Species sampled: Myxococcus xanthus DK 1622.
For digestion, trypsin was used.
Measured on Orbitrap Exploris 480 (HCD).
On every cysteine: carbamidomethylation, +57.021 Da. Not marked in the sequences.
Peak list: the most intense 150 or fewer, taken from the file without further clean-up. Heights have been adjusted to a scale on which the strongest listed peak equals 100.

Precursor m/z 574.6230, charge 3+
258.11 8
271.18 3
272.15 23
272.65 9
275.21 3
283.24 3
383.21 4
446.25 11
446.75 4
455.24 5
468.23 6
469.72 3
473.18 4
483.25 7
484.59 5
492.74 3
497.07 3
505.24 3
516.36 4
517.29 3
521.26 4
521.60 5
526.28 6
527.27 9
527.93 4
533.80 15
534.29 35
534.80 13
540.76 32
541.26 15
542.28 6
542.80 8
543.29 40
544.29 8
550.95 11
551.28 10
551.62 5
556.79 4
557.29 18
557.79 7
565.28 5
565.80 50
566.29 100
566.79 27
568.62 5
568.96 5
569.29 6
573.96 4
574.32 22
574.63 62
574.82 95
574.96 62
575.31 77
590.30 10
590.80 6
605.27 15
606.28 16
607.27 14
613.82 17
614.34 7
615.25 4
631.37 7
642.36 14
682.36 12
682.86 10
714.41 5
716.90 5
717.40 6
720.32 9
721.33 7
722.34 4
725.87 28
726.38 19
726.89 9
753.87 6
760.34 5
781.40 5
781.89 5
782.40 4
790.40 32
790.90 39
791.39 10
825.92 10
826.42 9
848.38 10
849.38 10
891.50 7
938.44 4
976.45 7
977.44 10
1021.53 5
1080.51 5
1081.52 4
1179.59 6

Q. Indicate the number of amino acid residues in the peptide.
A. Number of residues: 16.

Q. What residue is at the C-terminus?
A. R, that is, arginine.

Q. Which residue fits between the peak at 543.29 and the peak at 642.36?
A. Difference 99.07, in line with valine (V) (residue mass 99.07).

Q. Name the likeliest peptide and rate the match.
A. AAESHLRAEDVPAAER (confidence 0.99)

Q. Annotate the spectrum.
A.
  272.15 y5 2+
  272.65 y5 2+ M+1
  483.25 b9 2+
  527.27 y14 3+
  540.76 b10 2+
  541.26 b10 2+ M+1
  543.29 y5
  544.29 y5 M+1
  550.95 y15 3+
  551.28 y15 3+ M+1
  551.62 y15 3+ M+2
  557.29 y10 2+
  557.79 y10 2+ M+1
  568.62 p-H2O 3+
  568.96 p-H2O 3+ M+1
  569.29 p-H2O 3+ M+2
  574.63 p 3+
  574.96 p 3+ M+1
  590.30 b11 2+
  590.80 b11 2+ M+1
  613.82 y11 2+
  642.36 y6
  682.36 y12 2+
  682.86 y12 2+ M+1
  725.87 y13 2+
  726.38 y13 2+ M+1
  726.89 y13 2+ M+2
  781.40 y14-H2O 2+
  781.89 y14-H2O 2+ M+1
  782.40 y14-H2O 2+ M+2
  790.40 y14 2+
  790.90 y14 2+ M+1
  791.39 y14 2+ M+2
  825.92 y15 2+
  826.42 y15 2+ M+1
  1080.51 b10
  1179.59 b11